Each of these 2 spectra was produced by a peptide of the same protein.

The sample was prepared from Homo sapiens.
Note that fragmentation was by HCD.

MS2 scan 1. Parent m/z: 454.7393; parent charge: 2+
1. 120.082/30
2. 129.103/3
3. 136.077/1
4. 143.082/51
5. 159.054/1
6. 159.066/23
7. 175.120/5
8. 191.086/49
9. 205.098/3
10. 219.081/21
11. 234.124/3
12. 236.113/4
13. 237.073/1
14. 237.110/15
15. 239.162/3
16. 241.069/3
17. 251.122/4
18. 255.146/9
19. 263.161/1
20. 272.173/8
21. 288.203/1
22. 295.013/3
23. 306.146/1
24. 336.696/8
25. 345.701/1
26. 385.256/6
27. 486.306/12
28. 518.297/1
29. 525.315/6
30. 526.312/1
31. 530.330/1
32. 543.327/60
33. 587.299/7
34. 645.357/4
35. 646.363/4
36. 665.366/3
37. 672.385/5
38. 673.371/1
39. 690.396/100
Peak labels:
y1 175.12
y2 272.17
y3 385.26
y4 486.31
y5 543.33
y6 690.40
y6++ 345.70
b2 219.08
y2-NH3 255.15
y5-H2O 525.32
y5-H2O++ 263.16
y6-H2O 672.39
y6-NH3 673.37
y6-H2O++ 336.70
a2 191.09
int. FG 205.10
int. FGT 306.15
imm(F) 120.08
Top candidate: SMFGTLPR - very high

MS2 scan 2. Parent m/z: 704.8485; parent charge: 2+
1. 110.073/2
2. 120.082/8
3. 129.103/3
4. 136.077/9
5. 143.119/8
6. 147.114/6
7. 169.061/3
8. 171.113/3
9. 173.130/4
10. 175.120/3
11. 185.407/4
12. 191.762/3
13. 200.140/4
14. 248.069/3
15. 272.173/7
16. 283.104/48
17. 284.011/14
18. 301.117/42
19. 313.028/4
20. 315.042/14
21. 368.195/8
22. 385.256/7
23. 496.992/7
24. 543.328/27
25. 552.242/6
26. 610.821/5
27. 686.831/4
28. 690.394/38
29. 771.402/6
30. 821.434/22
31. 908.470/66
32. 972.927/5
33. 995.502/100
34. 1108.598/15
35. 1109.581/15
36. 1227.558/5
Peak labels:
y1 175.12
y2 272.17
y3 385.26
y5 543.33
y6 690.39
y7 821.43
y8 908.47
y9 995.50
y10 1108.60
b3 301.12
b2-H2O 169.06
b3-H2O 283.10
imm(F) 120.08
Top candidate: EGNLSSMFGTLPR - high

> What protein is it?
Cytohesin-interacting protein (CYTIP, O60759).

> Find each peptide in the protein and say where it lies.
EGNLSSMFGTLPR (318-330), SMFGTLPR (323-330).

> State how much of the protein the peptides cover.
They cover 4% of the protein, 13 of its 359 residues.